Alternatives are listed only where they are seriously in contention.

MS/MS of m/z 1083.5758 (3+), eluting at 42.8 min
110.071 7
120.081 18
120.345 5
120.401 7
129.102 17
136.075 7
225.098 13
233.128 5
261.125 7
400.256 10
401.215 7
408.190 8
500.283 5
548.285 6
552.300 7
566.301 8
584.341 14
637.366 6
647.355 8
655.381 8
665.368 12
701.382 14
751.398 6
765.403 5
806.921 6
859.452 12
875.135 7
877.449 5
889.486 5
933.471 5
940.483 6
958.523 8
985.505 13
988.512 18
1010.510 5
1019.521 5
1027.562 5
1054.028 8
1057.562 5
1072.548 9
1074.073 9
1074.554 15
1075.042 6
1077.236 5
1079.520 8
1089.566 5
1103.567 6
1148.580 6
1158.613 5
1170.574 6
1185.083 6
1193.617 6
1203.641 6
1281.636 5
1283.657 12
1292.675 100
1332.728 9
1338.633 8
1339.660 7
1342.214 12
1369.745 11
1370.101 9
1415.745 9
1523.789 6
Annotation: 701.382 y6 | 859.452 y8 | 958.523 y9 | 1193.617 y22(2+) | 1292.675 y24(2+) | 1342.214 y25(2+) | 1415.745 y26(2+) | 566.301 b5 | 665.368 b6 | 129.102 y1-H2O | 1283.657 y24-H2O(2+) | 401.215 b4-H2O | 548.285 b5-H2O | 647.355 b6-H2O | 637.366 a6 | 500.283 internal TLER | 120.081 imm F
ID: LGFTFVPTGETTLERNDVLTVVGTPENLTK
Estimated confidence: tentative
Precursor neutral mass: 3247.706 Da

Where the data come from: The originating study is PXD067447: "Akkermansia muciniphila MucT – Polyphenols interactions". Sample from Akkermansia muciniphila ATCC BAA-835. Recorded for this sample: strain: MucT (ATCC BAA-835); material: cells; medium: basal medium; treatment: vehicle control; time: 12 h. Protease: trypsin. Run on Orbitrap Exploris 480, fragmented with HCD.